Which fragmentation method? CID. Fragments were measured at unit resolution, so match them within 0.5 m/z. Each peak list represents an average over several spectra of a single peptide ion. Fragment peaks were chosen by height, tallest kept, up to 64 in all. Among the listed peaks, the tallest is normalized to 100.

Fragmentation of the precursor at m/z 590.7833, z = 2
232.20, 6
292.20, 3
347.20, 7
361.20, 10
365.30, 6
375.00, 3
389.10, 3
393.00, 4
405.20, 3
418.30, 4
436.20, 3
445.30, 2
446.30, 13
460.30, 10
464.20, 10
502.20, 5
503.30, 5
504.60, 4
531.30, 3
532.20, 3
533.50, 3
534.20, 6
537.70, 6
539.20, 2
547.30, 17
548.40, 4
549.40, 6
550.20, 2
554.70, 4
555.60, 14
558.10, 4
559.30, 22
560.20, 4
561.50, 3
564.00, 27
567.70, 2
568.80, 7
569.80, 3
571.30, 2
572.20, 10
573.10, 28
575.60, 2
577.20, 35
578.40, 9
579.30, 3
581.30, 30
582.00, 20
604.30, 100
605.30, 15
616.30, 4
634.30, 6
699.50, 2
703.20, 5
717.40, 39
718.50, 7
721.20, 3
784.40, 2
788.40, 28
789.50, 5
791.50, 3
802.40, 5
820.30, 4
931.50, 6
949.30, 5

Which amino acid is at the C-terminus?
R (arginine).

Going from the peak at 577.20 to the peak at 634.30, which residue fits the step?
Here the gap is 57.10, a match for glycine (G) with its residue mass of 57.02.

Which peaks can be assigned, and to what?
y2 232.20, y3 361.20, y4 460.30, y5 547.30, y6 604.30, y7 717.40, y8 788.40, b5 464.20, b6 577.20, b7 634.30, b9 820.30, b5-H2O 446.30, b6-H2O 559.30, b7-H2O 616.30, b9-H2O 802.40, b10-H2O 931.50, a5 436.20, prec-H2O^2 581.30, y5 iso1 548.40, b6-H2O iso1 560.20, y6 iso1 605.30, y7 iso1 718.50, y8 iso1 789.50

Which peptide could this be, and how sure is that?
GDGYAIGSVEGR (0.99)

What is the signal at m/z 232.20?
m/z 232.20 represents y2, namely the last 2 residues (GR), charge 1+.

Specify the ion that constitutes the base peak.
Peak m/z 604.30 -> y6: the last 6 residues (GSVEGR), charge 1+.

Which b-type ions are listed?
b5, b6, b7 and b9.

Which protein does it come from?
Poly(A)+ RNA export protein (rae1, P41838), residues 213 to 224.